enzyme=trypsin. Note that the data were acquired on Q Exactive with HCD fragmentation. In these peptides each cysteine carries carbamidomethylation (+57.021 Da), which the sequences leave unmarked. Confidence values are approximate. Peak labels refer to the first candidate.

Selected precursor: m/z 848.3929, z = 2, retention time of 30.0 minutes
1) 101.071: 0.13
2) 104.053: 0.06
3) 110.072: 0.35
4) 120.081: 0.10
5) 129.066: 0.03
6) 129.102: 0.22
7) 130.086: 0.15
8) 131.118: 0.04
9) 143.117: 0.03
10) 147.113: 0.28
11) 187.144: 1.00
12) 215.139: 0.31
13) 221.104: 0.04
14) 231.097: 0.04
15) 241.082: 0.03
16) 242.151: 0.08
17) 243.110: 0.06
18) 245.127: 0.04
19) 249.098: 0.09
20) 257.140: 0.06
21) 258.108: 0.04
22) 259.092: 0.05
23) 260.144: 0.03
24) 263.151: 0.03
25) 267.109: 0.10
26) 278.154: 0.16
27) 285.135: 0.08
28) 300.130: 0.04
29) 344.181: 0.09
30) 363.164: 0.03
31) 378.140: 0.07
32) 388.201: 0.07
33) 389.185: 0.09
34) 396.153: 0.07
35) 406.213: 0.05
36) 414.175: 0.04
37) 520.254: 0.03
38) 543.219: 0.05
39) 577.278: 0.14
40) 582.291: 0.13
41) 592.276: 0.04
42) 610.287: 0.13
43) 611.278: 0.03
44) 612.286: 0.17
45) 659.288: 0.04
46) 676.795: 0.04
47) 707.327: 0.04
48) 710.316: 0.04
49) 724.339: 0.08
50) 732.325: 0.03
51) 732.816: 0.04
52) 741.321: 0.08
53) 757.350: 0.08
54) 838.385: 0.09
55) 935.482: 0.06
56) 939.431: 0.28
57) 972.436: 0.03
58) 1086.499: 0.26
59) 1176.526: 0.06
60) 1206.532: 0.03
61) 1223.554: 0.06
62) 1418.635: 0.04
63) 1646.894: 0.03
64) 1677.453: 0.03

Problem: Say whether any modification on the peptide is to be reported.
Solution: No modifications to list.

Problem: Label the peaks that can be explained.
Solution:
  101.071 immonium Q
  104.053 immonium M
  110.072 immonium H
  120.081 immonium F
  129.102 y1-H2O
  130.086 y1-NH3
  147.113 y1
  187.144 a2
  215.139 b2
  231.097 int(EE-CO)
  241.082 int(EE-H2O)
  243.110 int(NQ)
  249.098 int(EH-H2O)
  257.140 int(HF-CO)
  259.092 int(EE)
  260.144 y2-H2O
  267.109 int(EH)
  278.154 y2
  285.135 int(HF)
  300.130 int(GNQ)
  344.181 b3
  363.164 int(FTN)
  378.140 int(EEH-H2O)
  388.201 y3-H2O
  389.185 y3-NH3
  396.153 int(EEH)
  406.213 y3
  414.175 int(EHF)
  520.254 y4
  543.219 int(EEHF)
  577.278 y5
  582.291 a5
  592.276 b5-H2O
  610.287 b5
  612.286 y10++
  676.795 y11++
  707.327 y6-NH3
  724.339 y6
  732.325 y12-H2O++
  732.816 y12-NH3++
  741.321 y12++
  757.350 b6
  838.385 y7
  939.431 y8
  972.436 b8
  1086.499 y9
  1176.526 b10
  1206.532 y10-NH3
  1223.554 y10
  1418.635 b12

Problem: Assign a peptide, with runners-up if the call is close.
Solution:
  TIEEHFTNFGNQMK | 99%

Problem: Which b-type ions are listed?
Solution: b2, b3, b5, b6, b8, b10 and b12.

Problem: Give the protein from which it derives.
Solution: Apolipoprotein C-I (apoc1, A0A1S3N6L4), residues 26 to 39.